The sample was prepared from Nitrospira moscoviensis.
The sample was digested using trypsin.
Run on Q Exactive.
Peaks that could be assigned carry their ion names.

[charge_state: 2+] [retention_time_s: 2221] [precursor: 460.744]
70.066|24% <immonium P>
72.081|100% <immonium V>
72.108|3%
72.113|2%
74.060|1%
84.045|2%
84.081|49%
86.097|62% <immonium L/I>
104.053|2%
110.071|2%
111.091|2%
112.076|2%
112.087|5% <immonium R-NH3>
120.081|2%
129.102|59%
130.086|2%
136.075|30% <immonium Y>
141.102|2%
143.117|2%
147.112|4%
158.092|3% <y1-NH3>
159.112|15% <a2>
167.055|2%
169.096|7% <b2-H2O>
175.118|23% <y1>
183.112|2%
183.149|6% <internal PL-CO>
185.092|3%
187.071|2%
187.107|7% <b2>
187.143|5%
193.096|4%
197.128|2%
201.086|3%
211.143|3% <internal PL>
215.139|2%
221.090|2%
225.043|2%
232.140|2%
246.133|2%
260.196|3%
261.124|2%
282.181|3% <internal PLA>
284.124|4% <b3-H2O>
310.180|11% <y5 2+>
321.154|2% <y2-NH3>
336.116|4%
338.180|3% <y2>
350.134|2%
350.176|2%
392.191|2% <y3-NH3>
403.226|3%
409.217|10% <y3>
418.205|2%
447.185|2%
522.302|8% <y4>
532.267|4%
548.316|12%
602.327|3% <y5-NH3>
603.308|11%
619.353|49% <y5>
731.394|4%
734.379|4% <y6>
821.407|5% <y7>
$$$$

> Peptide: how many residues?
Peptide length = 8 residues.

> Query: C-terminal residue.
Arginine, symbol R.

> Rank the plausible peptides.
VSDPLAYR
Reliability: very high
Alternatives: nothing close

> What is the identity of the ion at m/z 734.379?
m/z 734.379 is identified as y6, representing the last 6 residues (DPLAYR), charge 1+.

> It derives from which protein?
Peptidase M24 (NITMOv2_0188, A0A0K2G6Q5), residues 36 to 43.